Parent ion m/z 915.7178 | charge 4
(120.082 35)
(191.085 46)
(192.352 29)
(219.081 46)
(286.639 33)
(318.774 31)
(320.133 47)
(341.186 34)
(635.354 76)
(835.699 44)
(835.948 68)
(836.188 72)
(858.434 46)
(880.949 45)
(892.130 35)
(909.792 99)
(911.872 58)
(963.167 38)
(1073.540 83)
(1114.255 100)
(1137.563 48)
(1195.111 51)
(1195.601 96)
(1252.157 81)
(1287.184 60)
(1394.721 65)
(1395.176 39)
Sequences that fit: {"SMTPGSVIVDVAIDQGGSIATIDRVTTHSDPVYTR picked at isotope +1": 0.30, "SMTPGSVIVDVAIDQ[Deamidated]GGSIATIDRVTTHSDPVYTR": 0.25}
Precursor neutral mass: 3658.842 Da (M+1 peak)
Peak labels, assuming the first:
m/z 1073.540: y20^2
m/z 635.354: y5
m/z 1195.111: y22^2
m/z 1137.563: y21^2
m/z 320.133: b3
m/z 858.434: y24^3
m/z 191.085: a2
m/z 219.081: b2
m/z 880.949: y15^2

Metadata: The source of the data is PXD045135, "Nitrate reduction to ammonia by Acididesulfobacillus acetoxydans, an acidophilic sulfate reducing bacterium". The sample derives from Acididesulfobacillus acetoxydans. Digested with trypsin. Peptides were fragmented with HCD and the spectra were recorded on Orbitrap Exploris 480.